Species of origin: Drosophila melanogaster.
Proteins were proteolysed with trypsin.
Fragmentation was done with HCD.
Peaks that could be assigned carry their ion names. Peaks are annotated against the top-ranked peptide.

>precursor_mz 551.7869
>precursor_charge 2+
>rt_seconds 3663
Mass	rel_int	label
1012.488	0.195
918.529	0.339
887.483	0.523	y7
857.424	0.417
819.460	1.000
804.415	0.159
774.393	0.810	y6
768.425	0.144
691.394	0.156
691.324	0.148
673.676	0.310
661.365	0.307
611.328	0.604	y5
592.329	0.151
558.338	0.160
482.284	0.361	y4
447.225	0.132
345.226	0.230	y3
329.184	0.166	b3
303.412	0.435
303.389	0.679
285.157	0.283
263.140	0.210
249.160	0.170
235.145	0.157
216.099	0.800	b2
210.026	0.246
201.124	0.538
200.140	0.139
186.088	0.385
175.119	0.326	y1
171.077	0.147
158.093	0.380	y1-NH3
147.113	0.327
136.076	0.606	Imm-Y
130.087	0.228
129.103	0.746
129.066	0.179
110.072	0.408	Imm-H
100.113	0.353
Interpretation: TNLYEHGIR
Match confidence: 99%
Elemental formula: C48H75N15O15; Calculated monoisotopic mass: 1101.5567 Da; Error: +2.3 ppm; Matched intensity: 37%; Bonds covered: 6 of 8; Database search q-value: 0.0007; Protein match: N-sulfoglucosamine sulfohydrolase (Sgsh, Q9VE24); Position in protein: 286-294; Order not shown by the fragments: T1-N2, G7-I8